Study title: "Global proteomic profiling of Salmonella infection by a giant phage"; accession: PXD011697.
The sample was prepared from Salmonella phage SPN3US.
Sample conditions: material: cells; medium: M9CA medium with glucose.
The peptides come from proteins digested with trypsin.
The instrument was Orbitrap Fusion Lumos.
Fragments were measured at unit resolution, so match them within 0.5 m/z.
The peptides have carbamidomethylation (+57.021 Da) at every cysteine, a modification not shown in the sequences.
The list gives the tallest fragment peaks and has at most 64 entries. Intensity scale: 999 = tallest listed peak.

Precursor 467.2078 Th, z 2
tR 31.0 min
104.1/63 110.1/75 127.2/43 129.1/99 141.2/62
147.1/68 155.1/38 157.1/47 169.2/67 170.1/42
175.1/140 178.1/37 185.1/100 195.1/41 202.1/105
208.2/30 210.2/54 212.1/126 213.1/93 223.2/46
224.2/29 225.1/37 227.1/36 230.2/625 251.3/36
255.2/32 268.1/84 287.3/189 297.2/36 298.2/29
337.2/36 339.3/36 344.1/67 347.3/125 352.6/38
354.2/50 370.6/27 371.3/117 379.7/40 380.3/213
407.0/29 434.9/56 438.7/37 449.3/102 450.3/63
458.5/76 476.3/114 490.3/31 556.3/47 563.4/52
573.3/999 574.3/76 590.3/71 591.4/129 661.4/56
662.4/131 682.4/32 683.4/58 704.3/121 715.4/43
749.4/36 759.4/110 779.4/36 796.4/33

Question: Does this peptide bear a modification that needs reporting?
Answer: Nope.

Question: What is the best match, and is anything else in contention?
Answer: DNMPEATR (prob. 99%)

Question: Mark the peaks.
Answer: 573.3 (y5), 230.2 (b2), 287.3 (y5++), 175.1 (y1), 212.1 (b2-H2O), 347.3 (y3), 704.3 (y6), 476.3 (y4), 759.4 (b7), 202.1 (a2), 574.3 (y5 isotope), 344.1 (b3-NH3), 104.1 (Imm-M), 157.1 (y1-H2O)

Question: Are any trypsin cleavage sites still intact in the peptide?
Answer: No missed sites.